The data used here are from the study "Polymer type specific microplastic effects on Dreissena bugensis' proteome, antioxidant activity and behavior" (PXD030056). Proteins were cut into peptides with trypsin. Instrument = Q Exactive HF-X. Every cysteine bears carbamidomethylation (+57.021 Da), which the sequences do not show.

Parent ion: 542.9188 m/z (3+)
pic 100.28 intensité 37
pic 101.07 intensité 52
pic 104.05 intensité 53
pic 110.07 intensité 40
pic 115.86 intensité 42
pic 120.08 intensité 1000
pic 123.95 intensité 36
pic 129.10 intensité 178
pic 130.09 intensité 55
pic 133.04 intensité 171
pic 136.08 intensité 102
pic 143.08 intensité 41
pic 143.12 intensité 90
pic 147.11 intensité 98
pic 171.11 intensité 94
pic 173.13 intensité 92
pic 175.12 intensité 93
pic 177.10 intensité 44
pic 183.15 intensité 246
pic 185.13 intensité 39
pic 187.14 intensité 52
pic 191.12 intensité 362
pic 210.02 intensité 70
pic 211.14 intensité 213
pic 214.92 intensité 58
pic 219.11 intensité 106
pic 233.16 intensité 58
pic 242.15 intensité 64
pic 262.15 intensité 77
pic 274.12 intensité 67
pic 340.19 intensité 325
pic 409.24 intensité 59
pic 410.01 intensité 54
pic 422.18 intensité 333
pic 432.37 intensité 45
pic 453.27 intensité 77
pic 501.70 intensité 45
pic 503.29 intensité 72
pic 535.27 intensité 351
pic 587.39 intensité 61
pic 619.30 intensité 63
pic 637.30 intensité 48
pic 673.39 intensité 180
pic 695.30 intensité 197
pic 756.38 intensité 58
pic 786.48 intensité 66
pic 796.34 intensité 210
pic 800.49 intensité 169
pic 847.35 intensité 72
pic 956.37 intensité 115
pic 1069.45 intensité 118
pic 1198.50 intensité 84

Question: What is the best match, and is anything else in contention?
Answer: AFPLELCTCLCSR (prob. 0.99)

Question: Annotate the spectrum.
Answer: {"imm. F": 120.08, "imm. C(cam)": 133.04, "y1": 175.12, "internal PL-CO": 183.15, "a2": 191.12, "internal PL": 211.14, "b2": 219.11, "y2": 262.15, "internal LC": 274.12, "internal PLE": 340.19, "y3": 422.18, "internal PLEL": 453.27, "y4": 535.27, "y5": 695.30, "y6": 796.34, "y7": 956.37, "y8": 1069.45, "y9": 1198.50}